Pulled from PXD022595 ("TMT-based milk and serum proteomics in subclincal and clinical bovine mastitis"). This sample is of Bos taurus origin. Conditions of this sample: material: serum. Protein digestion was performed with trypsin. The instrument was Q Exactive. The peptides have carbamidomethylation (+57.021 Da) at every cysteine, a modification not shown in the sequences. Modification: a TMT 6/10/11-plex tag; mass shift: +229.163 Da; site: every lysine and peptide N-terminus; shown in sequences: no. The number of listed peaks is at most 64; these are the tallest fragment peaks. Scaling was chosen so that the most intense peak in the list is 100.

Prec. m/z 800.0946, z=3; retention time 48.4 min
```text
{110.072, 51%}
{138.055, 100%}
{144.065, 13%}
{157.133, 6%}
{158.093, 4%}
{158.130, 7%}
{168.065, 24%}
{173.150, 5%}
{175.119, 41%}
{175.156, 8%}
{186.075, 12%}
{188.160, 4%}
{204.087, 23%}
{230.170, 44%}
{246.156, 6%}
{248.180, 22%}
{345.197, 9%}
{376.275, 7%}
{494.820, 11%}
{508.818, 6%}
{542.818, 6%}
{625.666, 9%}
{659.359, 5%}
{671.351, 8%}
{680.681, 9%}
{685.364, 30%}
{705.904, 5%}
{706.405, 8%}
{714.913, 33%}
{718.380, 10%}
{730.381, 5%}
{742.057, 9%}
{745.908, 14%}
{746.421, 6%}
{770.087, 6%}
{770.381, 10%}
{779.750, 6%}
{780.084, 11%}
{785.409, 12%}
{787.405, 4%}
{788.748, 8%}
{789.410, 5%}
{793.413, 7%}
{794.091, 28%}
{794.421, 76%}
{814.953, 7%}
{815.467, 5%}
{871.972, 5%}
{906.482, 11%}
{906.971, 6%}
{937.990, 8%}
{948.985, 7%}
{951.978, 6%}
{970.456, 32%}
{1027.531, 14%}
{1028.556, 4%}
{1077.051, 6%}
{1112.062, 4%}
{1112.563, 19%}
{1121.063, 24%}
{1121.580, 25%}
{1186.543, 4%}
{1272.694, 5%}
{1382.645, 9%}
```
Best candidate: DGTRKPVTDAENCHLAR (firm)
Precursor error: +1.3 ppm; Cleavages seen: 10 of 16; Source protein: Serotransferrin (TF, Q29443); Protein positions: 591-607; Measured neutral mass: 2397.262 Da; Residues the ladder does not order: G2-R4, P6-V7, T8-D9, A10-E11, H14-L15
Identified fragments:
imm(H): 110.072
y1-NH3: 158.093
y1: 175.119
intact tag: 230.170
y2: 246.156
b1: 345.197
b5 2+: 508.818
b4: 659.359
y16 3+: 685.364
b9-H2O 2+: 705.904
b9-NH3 2+: 706.405
b9 2+: 714.913
y6: 770.381
prec-H2O 3+: 794.091
prec-NH3 3+: 794.421
b11 2+: 814.953
b12 2+: 871.972
b13 2+: 951.978
y8: 970.456
y16 2+: 1027.531
b15 2+: 1077.051
b16 2+: 1112.563
y10: 1186.543
y12: 1382.645